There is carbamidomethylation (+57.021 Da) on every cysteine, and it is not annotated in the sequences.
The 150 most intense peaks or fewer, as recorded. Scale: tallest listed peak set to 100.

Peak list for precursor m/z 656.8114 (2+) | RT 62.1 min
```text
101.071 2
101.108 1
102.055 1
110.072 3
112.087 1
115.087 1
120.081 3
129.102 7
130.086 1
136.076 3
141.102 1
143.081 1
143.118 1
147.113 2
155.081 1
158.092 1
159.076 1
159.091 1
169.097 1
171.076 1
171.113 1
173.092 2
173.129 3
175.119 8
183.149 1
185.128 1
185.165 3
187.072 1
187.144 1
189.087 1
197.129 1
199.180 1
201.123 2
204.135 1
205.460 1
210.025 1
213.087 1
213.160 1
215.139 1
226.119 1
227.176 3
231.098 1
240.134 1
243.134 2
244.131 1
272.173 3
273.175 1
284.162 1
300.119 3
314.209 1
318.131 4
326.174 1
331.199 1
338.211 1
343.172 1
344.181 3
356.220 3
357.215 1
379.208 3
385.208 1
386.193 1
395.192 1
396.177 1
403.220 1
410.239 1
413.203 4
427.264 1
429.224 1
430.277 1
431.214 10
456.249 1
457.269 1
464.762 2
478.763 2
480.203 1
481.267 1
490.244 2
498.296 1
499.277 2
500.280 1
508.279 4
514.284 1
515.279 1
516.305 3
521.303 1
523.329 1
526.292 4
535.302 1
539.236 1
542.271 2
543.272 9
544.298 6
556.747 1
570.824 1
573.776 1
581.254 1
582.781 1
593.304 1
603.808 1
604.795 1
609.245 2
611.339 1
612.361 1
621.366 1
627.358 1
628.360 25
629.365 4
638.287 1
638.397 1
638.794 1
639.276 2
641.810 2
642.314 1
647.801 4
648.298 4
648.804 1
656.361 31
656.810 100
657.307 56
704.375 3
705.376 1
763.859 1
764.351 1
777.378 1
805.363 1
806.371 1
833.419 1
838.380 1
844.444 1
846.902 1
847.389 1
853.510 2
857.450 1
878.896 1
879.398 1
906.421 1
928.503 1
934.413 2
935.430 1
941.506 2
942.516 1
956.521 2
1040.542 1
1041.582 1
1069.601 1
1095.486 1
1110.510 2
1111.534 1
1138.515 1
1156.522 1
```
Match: SLQEEPVEGFR with a sodium ion in place of a proton (+21.982 Da) (unlocalised) (probable)
Protein: Ubiquitin-conjugating enzyme E2 R2 (UBE2R2, Q712K3)
Location: 19-29
Precursor neutral mass: 1311.608 Da
Ions assigned: 656.810 prec^2+ | 657.307 prec^2+ 13C | 175.119 y1 | 647.801 prec-H2O^2+ | 648.298 prec-H2O^2+ 13C | 173.129 a2 | 704.375 y6 | 379.208 y3 | 120.081 imm F | 344.181 y6-NH3^2+ | 934.413 b8 | 101.071 imm Q | 609.245 b5 | 1110.510 a10 | 490.244 y4-H2O | 201.123 b2 | 102.055 imm E | 581.254 a5 | 112.087 imm R-NH3 | 1138.515 b10 | 480.203 b4 | 906.421 a8 | 833.419 y7 | 158.092 y1-NH3 | 805.363 b7 | 556.747 y9^2+ | 806.371 b7 13C | 648.804 prec-H2O^2+ 13C2 | 777.378 a7 | 705.376 y6 13C | 1095.486 y9-NH3

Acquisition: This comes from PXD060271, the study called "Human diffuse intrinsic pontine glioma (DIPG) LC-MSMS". The sample originates from Homo sapiens. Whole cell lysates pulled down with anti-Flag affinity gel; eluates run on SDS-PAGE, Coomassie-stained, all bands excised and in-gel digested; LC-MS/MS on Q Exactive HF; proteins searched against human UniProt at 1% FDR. Digestion was done with trypsin. Setup: Q Exactive HF, HCD.